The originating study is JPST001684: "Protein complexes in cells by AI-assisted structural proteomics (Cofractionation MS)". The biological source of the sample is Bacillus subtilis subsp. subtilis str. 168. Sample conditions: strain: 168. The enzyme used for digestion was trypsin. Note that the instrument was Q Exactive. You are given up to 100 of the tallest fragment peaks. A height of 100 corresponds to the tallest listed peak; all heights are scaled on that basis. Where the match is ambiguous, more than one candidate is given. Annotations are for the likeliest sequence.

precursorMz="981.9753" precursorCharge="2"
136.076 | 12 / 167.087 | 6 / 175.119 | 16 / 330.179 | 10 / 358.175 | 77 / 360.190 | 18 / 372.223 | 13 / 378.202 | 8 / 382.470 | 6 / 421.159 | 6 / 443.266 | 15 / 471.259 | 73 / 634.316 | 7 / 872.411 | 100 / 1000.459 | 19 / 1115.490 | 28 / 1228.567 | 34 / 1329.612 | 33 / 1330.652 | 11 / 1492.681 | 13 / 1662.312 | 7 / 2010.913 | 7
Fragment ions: 175.119 y1 +R, 872.411 y7, 1000.459 y8 +Q, 1115.490 y9 +D, 1228.567 y10 +L, 1329.612 y11 +T, 1492.681 y12 +Y, 358.175 b3 +[-17.0265]-QFV, 471.259 b4 +L, 634.316 b5 +Y, 330.179 a3, 443.266 a4, 360.190 internal LYT-H2O, 378.202 internal LYT, 136.076 immonium Y
Possible identities:
- [-17.0265]-QFVLYTLDQPENDELR	99%
Theoretical neutral mass: 1961.9371 Da
Share of listed intensity explained: 89%
Bonds covered: 8 of 15
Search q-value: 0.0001
Protein match: Ribonuclease P protein component (rnpA, P25814)
Residues: 27-42
Species: Bacillus subtilis
Precursor neutral mass: 1961.936 Da
Order taken from the database: Q1-V3, P10-L15